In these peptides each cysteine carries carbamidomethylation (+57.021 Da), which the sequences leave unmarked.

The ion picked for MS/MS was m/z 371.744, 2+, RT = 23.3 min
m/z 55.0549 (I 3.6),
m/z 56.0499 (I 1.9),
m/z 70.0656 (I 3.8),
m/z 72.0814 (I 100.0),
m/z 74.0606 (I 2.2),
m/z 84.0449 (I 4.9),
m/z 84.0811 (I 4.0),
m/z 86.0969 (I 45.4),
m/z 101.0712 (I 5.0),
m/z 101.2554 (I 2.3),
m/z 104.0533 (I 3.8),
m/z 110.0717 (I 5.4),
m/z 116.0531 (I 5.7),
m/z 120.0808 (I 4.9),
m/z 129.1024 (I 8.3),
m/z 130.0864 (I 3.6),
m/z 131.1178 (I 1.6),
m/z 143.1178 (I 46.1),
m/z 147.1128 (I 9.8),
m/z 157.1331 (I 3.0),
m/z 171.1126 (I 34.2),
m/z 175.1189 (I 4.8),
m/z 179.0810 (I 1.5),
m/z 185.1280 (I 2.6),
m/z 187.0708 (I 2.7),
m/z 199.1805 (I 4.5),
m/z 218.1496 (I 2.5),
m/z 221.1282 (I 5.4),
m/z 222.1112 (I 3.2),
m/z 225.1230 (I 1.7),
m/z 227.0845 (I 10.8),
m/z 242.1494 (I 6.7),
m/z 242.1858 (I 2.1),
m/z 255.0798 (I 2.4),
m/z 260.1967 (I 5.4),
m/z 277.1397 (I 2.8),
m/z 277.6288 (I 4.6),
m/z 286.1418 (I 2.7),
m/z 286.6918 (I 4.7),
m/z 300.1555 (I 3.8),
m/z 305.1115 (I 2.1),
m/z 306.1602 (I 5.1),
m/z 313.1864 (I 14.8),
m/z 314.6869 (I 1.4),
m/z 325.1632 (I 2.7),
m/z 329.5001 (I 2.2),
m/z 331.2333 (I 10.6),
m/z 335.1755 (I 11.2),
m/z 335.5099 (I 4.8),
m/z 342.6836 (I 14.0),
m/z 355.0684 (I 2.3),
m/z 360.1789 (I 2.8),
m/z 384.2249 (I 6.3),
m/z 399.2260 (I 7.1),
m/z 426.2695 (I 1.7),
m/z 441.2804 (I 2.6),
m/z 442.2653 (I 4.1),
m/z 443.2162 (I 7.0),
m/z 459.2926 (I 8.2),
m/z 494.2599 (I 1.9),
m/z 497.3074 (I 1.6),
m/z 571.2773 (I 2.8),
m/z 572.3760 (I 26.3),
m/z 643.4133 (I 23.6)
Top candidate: VALQALK
Confidence: 99%
Chemical formula: C34H63N9O9
Calculated mass: 741.4749 Da
Share of listed intensity explained: 71%
Bonds covered: 6 of 6
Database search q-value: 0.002
Source protein: Charged multivesicular body protein 4b (PSYICH_LOCUS11995, A0A9P0D8J9)
Protein's organism: Psylliodes chrysocephalus
Observed mass: 741.473 Da
Peak annotations: 147.1128: y1+, 260.1967: y2+, 331.2333: y3+, 459.2926: y4+, 572.3760: y5+, 286.6918: y5++, 643.4133: y6+, 171.1126: b2+, 129.1024: y1-H2O+, 130.0864: y1-NH3+, 242.1858: y2-H2O+, 441.2804: y4-H2O+, 442.2653: y4-NH3+, 143.1178: a2+, 157.1331: AL-CO internal, 185.1280: AL internal, 242.1494: LQ internal, 313.1864: ALQ internal, 384.2249: ALQA internal, 426.2695: LQAL internal, 72.0814: imm(V), 84.0449: imm(Q-NH3), 84.0811: imm(K-NH3), 86.0969: imm(L/I), 101.0712: imm(Q)

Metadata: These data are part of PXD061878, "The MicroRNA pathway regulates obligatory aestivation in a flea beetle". Organism: Psylliodes chrysocephalus. Conditions of this sample: material: whole body, adult females (pool of 4). The peptides come from proteins digested with trypsin. The measurements used Q Exactive as the mass spectrometer and HCD for fragmentation.